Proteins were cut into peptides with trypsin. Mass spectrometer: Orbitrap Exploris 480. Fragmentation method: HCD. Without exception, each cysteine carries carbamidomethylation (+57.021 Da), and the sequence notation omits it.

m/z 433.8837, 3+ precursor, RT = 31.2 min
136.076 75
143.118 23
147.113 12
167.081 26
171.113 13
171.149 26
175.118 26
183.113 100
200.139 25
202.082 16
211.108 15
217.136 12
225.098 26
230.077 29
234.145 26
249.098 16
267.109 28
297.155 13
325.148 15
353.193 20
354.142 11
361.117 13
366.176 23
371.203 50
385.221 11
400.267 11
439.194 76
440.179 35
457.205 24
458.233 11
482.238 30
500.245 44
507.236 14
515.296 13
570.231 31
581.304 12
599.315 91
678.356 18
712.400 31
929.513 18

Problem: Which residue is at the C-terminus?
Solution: Lysine (K).

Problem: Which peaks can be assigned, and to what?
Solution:
* 147.113 = y1
* 234.145 = y2
* 371.203 = y3
* 500.245 = y4
* 599.315 = y5
* 712.400 = y6
* 457.205 = b4
* 353.193 = y3-H2O
* 482.238 = y4-H2O
* 581.304 = y5-H2O
* 211.108 = b2-NH3
* 325.148 = b3-NH3
* 439.194 = b4-H2O
* 440.179 = b4-NH3
* 570.231 = b5-H2O
* 200.139 = a2
* 202.082 = internal ND-CO
* 225.098 = internal HS
* 230.077 = internal ND
* 249.098 = internal EH-H2O
* 267.109 = internal EH
* 354.142 = internal EHS
* 361.117 = internal NDM
* 366.176 = internal VEH

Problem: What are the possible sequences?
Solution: QVNDMIVEHSK - high

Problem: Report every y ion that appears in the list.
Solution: y1, y2, y3, y4, y5 and y6.

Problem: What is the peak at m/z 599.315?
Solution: m/z 599.315 = y5; the last 5 residues (VEHSK), charge 1+.

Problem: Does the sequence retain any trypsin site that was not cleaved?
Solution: Missed sites: 0.

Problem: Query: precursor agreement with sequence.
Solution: Against the calculated m/z of 433.8836, the error is +0.3 ppm.